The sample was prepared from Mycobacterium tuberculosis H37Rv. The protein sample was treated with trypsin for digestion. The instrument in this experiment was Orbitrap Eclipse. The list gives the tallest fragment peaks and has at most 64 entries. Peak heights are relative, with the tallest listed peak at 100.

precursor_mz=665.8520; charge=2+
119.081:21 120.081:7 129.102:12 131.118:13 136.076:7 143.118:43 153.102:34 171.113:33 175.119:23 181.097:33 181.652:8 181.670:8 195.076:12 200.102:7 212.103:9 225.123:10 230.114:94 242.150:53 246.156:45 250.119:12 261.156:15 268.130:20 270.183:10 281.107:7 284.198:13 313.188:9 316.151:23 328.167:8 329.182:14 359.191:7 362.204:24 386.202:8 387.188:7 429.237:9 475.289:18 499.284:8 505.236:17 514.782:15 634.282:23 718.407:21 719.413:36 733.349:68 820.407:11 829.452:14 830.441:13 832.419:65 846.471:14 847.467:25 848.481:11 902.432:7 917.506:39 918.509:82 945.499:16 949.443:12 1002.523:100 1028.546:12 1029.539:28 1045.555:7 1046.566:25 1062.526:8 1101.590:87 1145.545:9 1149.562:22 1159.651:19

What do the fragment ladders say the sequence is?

Precursor at m/z 665.8520 and 2+, hence neutral mass 1329.689 Da.

Reading the y ions from the C-terminus, with water plus a proton (19.018) as the start:
y1 175.119: +156.101 = R
y2 246.156: +71.037 = A
y ion 505.236: +259.080 = possibly C(+57.02) + V, or M + Q
y ion 634.282: +129.046 = E
y ion 733.349: +99.067 = V
y ion 832.419: +99.070 = V
y ion 945.499: +113.080 = L/I
y ion 1002.523: +57.024 = G
y ion 1101.590: +99.067 = V
From the final y ion to the whole peptide (MH+): 229.11 = possibly Q + T

b-ion ladder, read starting at the N-terminus, from a single proton (1.007):
b2 230.114: +229.107 = possibly Q + T
b3 329.182: +99.068 = V
b4 386.202: +57.020 = G
b5 499.284: +113.082 = L/I

These steps get as far as (229.107 Da)VGLVVE(259.080 Da)AR, leaving the gaps open. L = Leu or Ile.

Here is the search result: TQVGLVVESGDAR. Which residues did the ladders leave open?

The gap of 229.107 is TQ, calculated 229.106.
The gap of 259.080 is SGD, calculated 259.080.
Calculated mass 1329.689 Da; observed 1329.689 Da.

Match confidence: high
What each peak is: y10 (1002.523); b2 (230.114); y11 (1101.590); y7 (733.349); y8 (832.419); y2 (246.156); y6 (634.282); y1 (175.119); internal-VES (316.151); y5 (505.236); y9 (945.499); b3 (329.182); internal-VGL (270.183); b2-H2O (212.103); b5 (499.284); b4 (386.202)
Probably co-isolated: AVLQAQGSVLTNK [z=2] - b2 (171.113); y2 (261.156); b3 (284.198); y3 (362.204); y4 (475.289); y7 (718.407); y8 (846.471); y9 (917.506)